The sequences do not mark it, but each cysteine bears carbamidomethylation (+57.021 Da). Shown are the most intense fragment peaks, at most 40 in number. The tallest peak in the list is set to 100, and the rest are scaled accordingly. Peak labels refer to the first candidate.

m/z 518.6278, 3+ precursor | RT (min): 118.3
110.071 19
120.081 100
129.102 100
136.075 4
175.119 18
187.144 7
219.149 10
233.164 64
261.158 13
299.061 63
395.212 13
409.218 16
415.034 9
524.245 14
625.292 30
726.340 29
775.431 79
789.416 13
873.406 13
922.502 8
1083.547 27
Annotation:
y1 +R	175.119
y3 +FS	409.218
y4 +D	524.245
y5 +T	625.292
y6 +T	726.340
y7 +F	873.406
y9 +PL	1083.547
imm. F	120.081
Putative IDs:
#1 KTIKPLFTTDFSR, probability 99%
Mods: none
Formula: C72H116N18O20
Monoisotopic mass: 1552.8613 Da
Error: +0.2 ppm
Bonds covered: 7 of 12
Organism: Pseudomonas putida
Neutral mass: 1552.862 Da
Residues the ladder does not order: K1-K4, P5-L6, F11-S12

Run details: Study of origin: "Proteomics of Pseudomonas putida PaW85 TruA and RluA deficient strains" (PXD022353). The sample was sourced from Pseudomonas putida KT2440. Recorded for this sample: strain: PaW85 (KT2440 isogenic); material: whole cells; genotype: truA deletion; medium: M9 glucose + casamino acids; time: mid-log phase. enzyme=trypsin. What were the spectra measured on? LTQ Orbitrap XL.